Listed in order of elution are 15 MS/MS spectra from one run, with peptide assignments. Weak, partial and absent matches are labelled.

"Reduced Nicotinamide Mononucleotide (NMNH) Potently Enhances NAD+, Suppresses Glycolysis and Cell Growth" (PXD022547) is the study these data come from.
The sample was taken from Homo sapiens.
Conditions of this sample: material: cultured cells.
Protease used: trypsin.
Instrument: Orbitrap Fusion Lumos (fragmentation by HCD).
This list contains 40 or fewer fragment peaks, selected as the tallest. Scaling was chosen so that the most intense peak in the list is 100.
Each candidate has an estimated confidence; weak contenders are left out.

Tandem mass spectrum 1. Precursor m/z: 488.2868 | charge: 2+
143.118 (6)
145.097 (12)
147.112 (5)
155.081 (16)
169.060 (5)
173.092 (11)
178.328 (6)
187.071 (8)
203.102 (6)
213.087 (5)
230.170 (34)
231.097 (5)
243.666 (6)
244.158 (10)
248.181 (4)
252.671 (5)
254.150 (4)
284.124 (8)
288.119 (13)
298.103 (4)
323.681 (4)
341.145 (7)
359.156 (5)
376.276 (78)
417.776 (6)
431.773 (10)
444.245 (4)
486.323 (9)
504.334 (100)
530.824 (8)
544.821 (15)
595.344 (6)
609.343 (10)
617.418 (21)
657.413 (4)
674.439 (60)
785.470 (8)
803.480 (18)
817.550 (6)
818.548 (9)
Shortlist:
* [Acetyl]-SAAVTAGK[TMT6plex]	80%
Peak identities: a2 173.092, tag ion 230.170, y1 376.276, y3-H2O 486.323, y3 504.334

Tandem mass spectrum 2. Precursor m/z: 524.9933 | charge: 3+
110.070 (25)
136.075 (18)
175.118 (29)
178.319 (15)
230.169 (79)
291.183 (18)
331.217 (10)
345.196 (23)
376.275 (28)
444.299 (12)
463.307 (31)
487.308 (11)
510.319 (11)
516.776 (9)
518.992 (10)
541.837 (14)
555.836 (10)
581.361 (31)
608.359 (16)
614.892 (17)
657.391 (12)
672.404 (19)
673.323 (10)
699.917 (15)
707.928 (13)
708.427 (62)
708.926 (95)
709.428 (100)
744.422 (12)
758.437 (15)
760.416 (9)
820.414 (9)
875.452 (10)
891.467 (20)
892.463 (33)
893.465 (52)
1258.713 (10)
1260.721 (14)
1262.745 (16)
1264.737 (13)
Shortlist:
* [TMT6plex]-DLK[TMT6plex]TGHSK[TMT6plex]	99%
Explained intensity: 27% | From protein: TAR DNA-binding protein 43 (TARDBP, Q13148) | Location: 138-145 | Protein's organism: Homo sapiens | Stretches of unproven order: L2-K3
Peak identities: imm(H) 110.070, tag ion 230.169, b1 345.196, y1 376.275, y2 463.307, b5^2 487.308, parent-H2O^3 518.992, b6^2 555.836, y7^2 614.892, y4 657.391, y5 758.437

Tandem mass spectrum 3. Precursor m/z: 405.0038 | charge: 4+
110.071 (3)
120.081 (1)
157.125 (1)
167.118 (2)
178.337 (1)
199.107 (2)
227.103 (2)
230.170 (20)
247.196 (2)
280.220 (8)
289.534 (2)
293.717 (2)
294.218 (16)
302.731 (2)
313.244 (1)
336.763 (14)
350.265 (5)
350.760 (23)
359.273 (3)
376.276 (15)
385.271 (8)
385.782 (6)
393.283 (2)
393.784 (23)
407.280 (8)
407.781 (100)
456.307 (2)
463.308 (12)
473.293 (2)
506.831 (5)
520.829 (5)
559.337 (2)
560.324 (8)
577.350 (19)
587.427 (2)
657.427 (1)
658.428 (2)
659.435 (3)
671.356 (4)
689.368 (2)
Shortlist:
* [TMT6plex]-K[TMT6plex]INPENSK[TMT6plex]	99%
Explained intensity: 67% | From protein: Nuclear migration protein nudC (NUDC, Q9Y266) | Location: 268-275 | Protein's organism: Homo sapiens | Stretches of unproven order: none
Peak identities: internal PE-CO 199.107, internal PE 227.103, tag ion 230.170, b1^2 294.218, b2^2 350.760, y1 376.276, b3^2 407.781, b4^2 456.307, y2 463.308, b5^2 520.829, y3-H2O 559.337, y3-NH3 560.324, y3 577.350, b1 587.427, y4-NH3 689.368

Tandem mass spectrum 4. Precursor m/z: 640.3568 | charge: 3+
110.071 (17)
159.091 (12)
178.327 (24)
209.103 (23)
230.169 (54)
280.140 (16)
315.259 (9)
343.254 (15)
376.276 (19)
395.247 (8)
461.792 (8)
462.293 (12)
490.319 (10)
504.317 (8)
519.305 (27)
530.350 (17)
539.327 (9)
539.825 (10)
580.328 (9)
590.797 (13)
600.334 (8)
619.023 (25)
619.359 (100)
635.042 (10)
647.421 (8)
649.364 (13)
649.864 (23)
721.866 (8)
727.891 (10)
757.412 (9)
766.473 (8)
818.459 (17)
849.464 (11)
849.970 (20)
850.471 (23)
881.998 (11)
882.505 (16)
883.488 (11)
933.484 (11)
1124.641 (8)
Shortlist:
* [TMT6plex]-IFVNDDRHVM[Oxidation]AK[TMT6plex]	90%
Explained intensity: 30% | From protein: Interleukin enhancer-binding factor 3 (ILF3, Q12906) | Location: 6-17 | Protein's organism: Homo sapiens | Stretches of unproven order: V3-D5, R7-A11
Peak identities: imm(H) 110.071, tag ion 230.169, a1 315.259, b1 343.254, y1 376.276, b2 490.319, y3-CH4SO 530.350, parent-CH4SO^3 619.023, y5-CH4SO 766.473, b5 818.459, b6 933.484

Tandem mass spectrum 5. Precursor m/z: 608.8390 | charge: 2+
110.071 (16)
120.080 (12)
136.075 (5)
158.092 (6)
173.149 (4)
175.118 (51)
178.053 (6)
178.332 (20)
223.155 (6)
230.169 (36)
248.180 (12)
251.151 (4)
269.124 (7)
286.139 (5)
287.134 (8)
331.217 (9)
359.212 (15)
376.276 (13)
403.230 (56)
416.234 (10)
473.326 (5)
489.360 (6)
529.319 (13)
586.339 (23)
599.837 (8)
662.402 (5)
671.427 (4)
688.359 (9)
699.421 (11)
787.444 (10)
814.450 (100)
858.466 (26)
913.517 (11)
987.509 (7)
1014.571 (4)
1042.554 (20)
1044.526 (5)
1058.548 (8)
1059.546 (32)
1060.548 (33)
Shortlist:
* [TMT6plex]-EGLGLDVER	99%
Explained intensity: 66% | From protein: NF-kappa-B-repressing factor (NKRF, O15226) | Location: 589-597 | Protein's organism: Homo sapiens | Stretches of unproven order: none
Peak identities: y1-NH3 158.092, y1 175.118, tag ion 230.169, internal GLD 286.139, y2-NH3 287.134, a1 331.217, b1 359.212, y3 403.230, b2 416.234, b3 529.319, b4 586.339, parent-H2O^2 599.837, a5 671.427, y6 688.359, b5 699.421, b6 814.450, y8 858.466, b7 913.517, a8 1014.571, b8 1042.554

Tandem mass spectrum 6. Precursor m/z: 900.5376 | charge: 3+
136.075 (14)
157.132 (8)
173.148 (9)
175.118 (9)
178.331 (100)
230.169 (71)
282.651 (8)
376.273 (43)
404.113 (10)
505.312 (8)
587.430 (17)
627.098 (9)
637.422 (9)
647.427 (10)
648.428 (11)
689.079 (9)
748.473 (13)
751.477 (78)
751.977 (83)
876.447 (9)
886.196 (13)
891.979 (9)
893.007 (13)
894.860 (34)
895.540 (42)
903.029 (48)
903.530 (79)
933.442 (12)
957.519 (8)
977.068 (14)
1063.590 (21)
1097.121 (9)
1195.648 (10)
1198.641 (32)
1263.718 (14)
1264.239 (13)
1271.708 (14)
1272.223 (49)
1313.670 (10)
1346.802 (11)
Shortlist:
* [TMT6plex]-K[TMT6plex]LSEK[TMT6plex]LDSTDFTGTIK[TMT6plex]	99%
Explained intensity: 59% | From protein: Transferrin receptor protein 1 (TFRC, P02786) | Location: 130-145 | Protein's organism: Homo sapiens | Stretches of unproven order: L2-K5, S8-D10, G13-I15
Peak identities: tag ion 230.169, y1 376.273, b1 587.430, b5^2 637.422, y4 647.427, y5 748.473, b7^2 751.477, b7^2 isotope 751.977, parent-NH3^3 894.860, y6 895.540, b10^2 903.029, b10^2 isotope 903.530, b14-H2O^2 1097.121, y9 1198.641, y10 1313.670

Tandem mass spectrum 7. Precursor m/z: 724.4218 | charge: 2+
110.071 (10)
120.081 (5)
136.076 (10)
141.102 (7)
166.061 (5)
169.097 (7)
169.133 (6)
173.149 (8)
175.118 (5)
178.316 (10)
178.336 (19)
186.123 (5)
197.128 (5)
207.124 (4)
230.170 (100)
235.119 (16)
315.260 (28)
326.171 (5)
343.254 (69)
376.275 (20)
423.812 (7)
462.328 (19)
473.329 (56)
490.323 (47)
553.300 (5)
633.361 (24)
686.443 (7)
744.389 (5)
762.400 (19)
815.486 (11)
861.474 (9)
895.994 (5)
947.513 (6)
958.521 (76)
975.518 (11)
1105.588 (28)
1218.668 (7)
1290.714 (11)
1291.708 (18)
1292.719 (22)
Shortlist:
* [TMT6plex]-LFPVEC[Carbamidomethyl]PK[TMT6plex]	99%
Explained intensity: 75% | From protein: Peptidylprolyl isomerase domain and WD repeat-containing protein 1 (PPWD1, Q96BP3) | Location: 507-514 | Protein's organism: Homo sapiens | Stretches of unproven order: none
Peak identities: imm(F) 120.081, internal PV-CO 169.133, internal PV 197.128, tag ion 230.170, a1 315.260, internal PVE 326.171, b1 343.254, y1 376.275, a2 462.328, y2 473.329, b2 490.323, y7^2 553.300, y3 633.361, b4 686.443, y4-H2O 744.389, y4 762.400, b5 815.486, y5 861.474, y6 958.521, b6 975.518, y7 1105.588

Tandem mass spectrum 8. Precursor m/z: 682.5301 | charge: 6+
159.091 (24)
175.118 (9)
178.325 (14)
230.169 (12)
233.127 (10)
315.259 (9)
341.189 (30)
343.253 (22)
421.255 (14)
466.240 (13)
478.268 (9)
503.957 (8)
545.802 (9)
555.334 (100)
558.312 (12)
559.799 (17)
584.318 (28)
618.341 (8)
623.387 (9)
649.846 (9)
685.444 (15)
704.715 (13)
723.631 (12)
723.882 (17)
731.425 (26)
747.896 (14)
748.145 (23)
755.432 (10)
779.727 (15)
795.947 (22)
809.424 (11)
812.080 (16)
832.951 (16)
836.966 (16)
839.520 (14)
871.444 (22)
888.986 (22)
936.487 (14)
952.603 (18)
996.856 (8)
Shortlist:
* [TMT6plex]-IPDPPK[TMT6plex]HEHYPTPSGWQPPRDPPPNLPYFVR	90%
Explained intensity: 55% | From protein: Large ribosomal subunit protein mL49 (MRPL49, Q13405) | Location: 57-87 | Protein's organism: Homo sapiens | Stretches of unproven order: P2-D3, P4-H9, P11-G15, W16-Q17, P18-P22, P23-L26, F29-V30
Peak identities: imm(W) 159.091, y1 175.118, tag ion 230.169, a1 315.259, y5^2 341.189, b1 343.253, y3 421.255, internal PPRD 466.240, b9^3 503.957, b3 555.334, b10^3 558.312, y4 584.318, b15^3 704.715, b5-H2O 731.425, b9^2 755.432, b17^3 809.424, y14^2 832.951, b10^2 836.966, b22^3 996.856

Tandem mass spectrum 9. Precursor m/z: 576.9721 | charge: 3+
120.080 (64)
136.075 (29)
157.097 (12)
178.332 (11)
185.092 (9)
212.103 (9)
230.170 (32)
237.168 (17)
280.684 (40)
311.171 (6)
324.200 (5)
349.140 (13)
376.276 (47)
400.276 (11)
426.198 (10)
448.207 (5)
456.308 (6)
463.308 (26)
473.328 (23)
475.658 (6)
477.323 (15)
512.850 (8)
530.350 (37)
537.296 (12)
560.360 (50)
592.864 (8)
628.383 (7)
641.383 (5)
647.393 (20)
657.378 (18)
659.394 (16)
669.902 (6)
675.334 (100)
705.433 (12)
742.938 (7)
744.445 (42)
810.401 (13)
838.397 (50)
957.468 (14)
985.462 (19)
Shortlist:
* [TMT6plex]-GIC[Carbamidomethyl]DYFPSPSK[TMT6plex]	99%
Explained intensity: 69% | From protein: Ankyrin repeat and LEM domain-containing protein 2 (ANKLE2, Q86XL3) | Location: 252-262 | Protein's organism: Homo sapiens | Stretches of unproven order: G1-I2, C3-D4
Peak identities: imm(F) 120.080, imm(Y) 136.075, internal PS-CO 157.097, internal PS 185.092, tag ion 230.170, y3^2 280.684, y4^2 324.200, y1 376.276, b2 400.276, y2 463.308, y3 560.360, y4 647.393, b4 675.334, y5 744.445, a5 810.401, b5 838.397, a6 957.468, b6 985.462

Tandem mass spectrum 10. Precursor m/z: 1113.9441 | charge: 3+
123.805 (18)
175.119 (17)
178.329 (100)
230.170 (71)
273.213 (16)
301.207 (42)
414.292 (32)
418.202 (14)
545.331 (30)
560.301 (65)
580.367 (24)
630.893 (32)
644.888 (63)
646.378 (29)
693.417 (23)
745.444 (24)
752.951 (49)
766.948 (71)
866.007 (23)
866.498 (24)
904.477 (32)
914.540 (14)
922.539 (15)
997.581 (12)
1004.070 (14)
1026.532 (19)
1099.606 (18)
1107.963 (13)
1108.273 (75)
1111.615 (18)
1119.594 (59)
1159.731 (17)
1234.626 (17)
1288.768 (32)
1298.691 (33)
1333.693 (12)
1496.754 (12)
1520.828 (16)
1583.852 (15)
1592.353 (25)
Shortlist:
* [TMT6plex]-ALMTVGK[TMT6plex]EPFPTIYVDSQK[TMT6plex]ENER	99%
Explained intensity: 69% | From protein: Asparagine--tRNA ligase, cytoplasmic (NARS1, O43776) | Location: 32-54 | Protein's organism: Homo sapiens | Stretches of unproven order: G6-K7, P11-T12, S17-E20, N21-E22
Peak identities: y1 175.119, tag ion 230.170, a1 273.213, b1 301.207, b2 414.292, y3 418.202, b3 545.331, y7^2 560.301, b7^2 580.367, b8^2 644.888, b4 646.378, b9^2 693.417, b5 745.444, b10^2 766.948, b12^2 866.007, y13^2 904.477, b13^2 922.539, b14^2 1004.070, y15^2 1026.532, parent-NH3^3 1108.273, y7 1119.594, b7 1159.731, y8 1234.626, b8 1288.768, y9 1333.693, y10 1496.754

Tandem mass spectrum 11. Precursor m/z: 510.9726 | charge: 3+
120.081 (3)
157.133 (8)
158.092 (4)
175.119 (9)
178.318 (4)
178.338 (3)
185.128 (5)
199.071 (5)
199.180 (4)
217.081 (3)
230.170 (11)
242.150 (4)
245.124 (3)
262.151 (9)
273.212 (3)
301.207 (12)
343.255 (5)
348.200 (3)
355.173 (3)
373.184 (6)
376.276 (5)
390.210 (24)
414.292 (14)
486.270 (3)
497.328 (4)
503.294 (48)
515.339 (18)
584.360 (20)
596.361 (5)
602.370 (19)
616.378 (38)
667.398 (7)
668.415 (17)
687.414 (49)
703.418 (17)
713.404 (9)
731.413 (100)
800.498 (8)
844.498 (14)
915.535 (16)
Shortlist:
* [TMT6plex]-ALTSEIALLQSR	99%
Explained intensity: 89% | From protein: Dolichyl-diphosphooligosaccharide--protein glycosyltransferase subunit 1 (RPN1, P04843) | Location: 525-536 | Protein's organism: Homo sapiens | Stretches of unproven order: none
Peak identities: internal IA-CO 157.133, y1-NH3 158.092, y1 175.119, internal IA 185.128, internal SE-H2O 199.071, internal SE 217.081, tag ion 230.170, internal LQ 242.150, y2-NH3 245.124, y2 262.151, a1 273.212, b1 301.207, y3-NH3 373.184, y3 390.210, b2 414.292, y4-NH3 486.270, b3-H2O 497.328, y4 503.294, b3 515.339, b4-H2O 584.360, b4 602.370, y5 616.378, y6 687.414, a5 703.418, b5-H2O 713.404, b5 731.413, y7 800.498, b6 844.498, b7 915.535

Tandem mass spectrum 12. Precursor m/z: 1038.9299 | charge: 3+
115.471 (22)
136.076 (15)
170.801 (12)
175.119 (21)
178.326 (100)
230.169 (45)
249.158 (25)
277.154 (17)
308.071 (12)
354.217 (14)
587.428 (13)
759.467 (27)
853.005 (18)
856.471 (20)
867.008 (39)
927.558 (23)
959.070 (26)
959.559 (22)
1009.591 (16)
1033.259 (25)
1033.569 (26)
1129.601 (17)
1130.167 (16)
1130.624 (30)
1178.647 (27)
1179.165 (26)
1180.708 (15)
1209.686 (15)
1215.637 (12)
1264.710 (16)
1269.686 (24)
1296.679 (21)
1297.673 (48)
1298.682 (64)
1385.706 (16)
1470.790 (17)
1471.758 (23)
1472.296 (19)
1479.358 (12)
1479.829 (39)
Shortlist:
* [TMT6plex]-K[TMT6plex]GDSSAEELK[TMT6plex]LATQLTGPVMPVR	90%
Explained intensity: 33% | From protein: Large ribosomal subunit protein eL13 (RPL13, P26373) | Location: 136-158 | Protein's organism: Homo sapiens | Stretches of unproven order: G2-D3, S4-K10, Q14-L15, G17-V22
Peak identities: y1 175.119, tag ion 230.169, y3-NH3 354.217, b1 587.428, b3 759.467, y8 856.471, b10^2 867.008, b12^2 959.070, b13^2 1009.591, parent-NH3^3 1033.259, b15^2 1130.167, y20^2 1178.647, b16^2 1180.708, y12 1269.686

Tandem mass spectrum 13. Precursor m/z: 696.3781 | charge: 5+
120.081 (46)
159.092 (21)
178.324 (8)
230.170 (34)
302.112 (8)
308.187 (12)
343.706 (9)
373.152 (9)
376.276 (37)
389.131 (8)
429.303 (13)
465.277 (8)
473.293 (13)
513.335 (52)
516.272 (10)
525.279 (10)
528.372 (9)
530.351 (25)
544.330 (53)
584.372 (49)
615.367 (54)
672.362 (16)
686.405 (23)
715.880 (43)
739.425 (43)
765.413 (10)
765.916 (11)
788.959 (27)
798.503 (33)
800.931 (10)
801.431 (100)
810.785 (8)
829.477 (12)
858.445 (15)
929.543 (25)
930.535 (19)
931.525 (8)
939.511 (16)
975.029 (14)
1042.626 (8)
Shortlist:
* [TMT6plex]-AATAAADFTAK[TMT6plex]VWDAVSGDELMTLAHK[TMT6plex]	99%
Explained intensity: 90% | From protein: Serine-threonine kinase receptor-associated protein (STRAP, Q9Y3F4) | Location: 74-100 | Protein's organism: Homo sapiens | Stretches of unproven order: A1-T3, F8-K11, G18-E20, T23-L24
Peak identities: imm(F) 120.081, imm(W) 159.092, tag ion 230.170, internal WD 302.112, internal WDA 373.152, y1 376.276, internal SGDE 389.131, internal AK[TMT6plex] 429.303, y6^2 465.277, b3 473.293, y2 513.335, internal AK[TMT6plex]V 528.372, internal TAK[TMT6plex] 530.351, b4 544.330, y3 584.372, b5 615.367, y10^2 672.362, b6 686.405, y11^2 715.880, b11^2 739.425, y12^2 765.413, y12^2 isotope 765.916, b12^2 788.959, y5 798.503, y13^2 800.931, b7 801.431, y14^2 858.445, y6 929.543, b14^2 939.511, b15^2 975.029, y7 1042.626

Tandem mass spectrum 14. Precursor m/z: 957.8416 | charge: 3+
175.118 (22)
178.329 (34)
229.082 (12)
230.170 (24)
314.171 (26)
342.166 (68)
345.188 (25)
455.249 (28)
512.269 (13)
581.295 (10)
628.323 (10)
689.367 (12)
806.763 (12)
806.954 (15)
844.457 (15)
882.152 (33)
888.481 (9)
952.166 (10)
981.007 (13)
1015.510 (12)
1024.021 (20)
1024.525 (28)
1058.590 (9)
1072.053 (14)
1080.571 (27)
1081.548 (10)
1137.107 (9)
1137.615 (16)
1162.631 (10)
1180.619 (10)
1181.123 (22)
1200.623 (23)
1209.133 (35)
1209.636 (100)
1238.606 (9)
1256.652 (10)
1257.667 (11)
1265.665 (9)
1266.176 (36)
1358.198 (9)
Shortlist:
* [Acetyl]-ADLLGSILSSMEK[TMT6plex]PPSLGDQETRR	90%
Explained intensity: 62% | From protein: Sperm-associated antigen 7 (SPAG7, O75391) | Location: 2-25 | Protein's organism: Homo sapiens | Stretches of unproven order: A1-D2, S9-E12, P14-D19, Q20-R23
Peak identities: y1 175.118, b2 229.082, tag ion 230.170, a3 314.171, b3 342.166, y5^2 345.188, b4 455.249, b5 512.269, b6-H2O 581.295, y11^2 628.323, y5 689.367, y12^2 806.954, parent-NH3^3 952.166, y16-NH3^2 1015.510, y16^2 1024.021, y16^2 isotope 1024.525, y17-NH3^2 1072.053, y17^2 1080.571, y18^2 1137.107, y18^2 isotope 1137.615, y19^2 1180.619, y19^2 isotope 1181.123, y20-NH3^2 1200.623, y20^2 1209.133, y11-NH3 1238.606, y21^2 1265.665

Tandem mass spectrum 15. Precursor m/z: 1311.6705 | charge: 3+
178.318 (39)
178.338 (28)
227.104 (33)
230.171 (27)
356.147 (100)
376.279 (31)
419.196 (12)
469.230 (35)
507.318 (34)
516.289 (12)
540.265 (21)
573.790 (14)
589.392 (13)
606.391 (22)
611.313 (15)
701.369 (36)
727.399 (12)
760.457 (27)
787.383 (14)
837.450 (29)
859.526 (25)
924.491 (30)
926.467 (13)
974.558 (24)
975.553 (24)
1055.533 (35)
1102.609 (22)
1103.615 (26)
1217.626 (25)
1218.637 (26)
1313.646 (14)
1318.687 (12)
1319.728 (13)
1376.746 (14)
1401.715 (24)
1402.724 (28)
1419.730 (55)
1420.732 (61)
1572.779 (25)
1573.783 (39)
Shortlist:
* [TMT6plex]-IFVGNVDGADTTPEELAALFAPYGTVMSC[Carbamidomethyl]AVMK[TMT6plex]	90%
Explained intensity: 77% | From protein: RNA-binding protein 14 (RBM14, Q96PK6) | Location: 3-35 | Protein's organism: Homo sapiens | Stretches of unproven order: I1-V3, G4-N5, G8-A9, P13-A21, P22-V26, C29-A30
Peak identities: internal PE 227.104, tag ion 230.171, internal PEE 356.147, y1 376.279, internal PYGT 419.196, internal PEEL 469.230, y2 507.318, internal PEELA 540.265, b3 589.392, y3 606.391, b5 760.457, y5 837.450, b6 859.526, y6 924.491, b7 974.558, y7 1055.533, b9 1102.609, b9 isotope 1103.615, b10 1217.626, b10 isotope 1218.637, b11 1318.687, b12-H2O 1401.715, b12-NH3 1402.724, b12 1419.730, b12 isotope 1420.732, y12 1572.779, y12 isotope 1573.783